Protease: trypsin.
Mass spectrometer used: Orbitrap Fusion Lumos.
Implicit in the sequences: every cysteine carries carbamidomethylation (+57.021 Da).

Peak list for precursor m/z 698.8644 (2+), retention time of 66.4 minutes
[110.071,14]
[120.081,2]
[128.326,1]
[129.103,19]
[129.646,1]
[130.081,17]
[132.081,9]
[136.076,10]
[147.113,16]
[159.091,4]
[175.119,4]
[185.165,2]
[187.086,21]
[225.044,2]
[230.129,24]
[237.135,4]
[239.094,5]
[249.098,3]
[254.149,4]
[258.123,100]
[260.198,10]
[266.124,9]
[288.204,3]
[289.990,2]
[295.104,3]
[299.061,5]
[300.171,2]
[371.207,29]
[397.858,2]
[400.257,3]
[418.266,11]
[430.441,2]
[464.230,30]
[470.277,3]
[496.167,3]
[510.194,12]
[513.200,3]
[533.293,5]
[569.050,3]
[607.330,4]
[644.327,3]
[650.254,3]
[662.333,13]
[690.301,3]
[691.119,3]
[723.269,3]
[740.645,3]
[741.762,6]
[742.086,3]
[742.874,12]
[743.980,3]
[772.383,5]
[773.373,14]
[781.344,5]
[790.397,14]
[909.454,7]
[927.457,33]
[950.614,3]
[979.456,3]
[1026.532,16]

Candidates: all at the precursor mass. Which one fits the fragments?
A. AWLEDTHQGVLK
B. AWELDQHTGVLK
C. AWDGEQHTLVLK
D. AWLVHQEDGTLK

Candidate D, AWLVHQEDGTLK.

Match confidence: 99%
What each peak is: 147.113 y(1); 260.198 y(2); 418.266 y(4); 533.293 y(5); 662.333 y(6); 790.397 y(7); 927.457 y(8); 464.230 y(8)++; 1026.532 y(9); 258.123 b(2); 371.207 b(3); 470.277 b(4); 607.330 b(5); 979.456 b(8); 129.103 y(1)-H2O; 400.257 y(4)-H2O; 644.327 y(6)-H2O; 772.383 y(7)-H2O; 773.373 y(7)-NH3; 909.454 y(8)-H2O; 230.129 a(2); 237.135 int. VH; 266.124 int. HQ; 300.171 int. WL; 510.194 int. HQED; 110.071 immonium H; 159.091 immonium W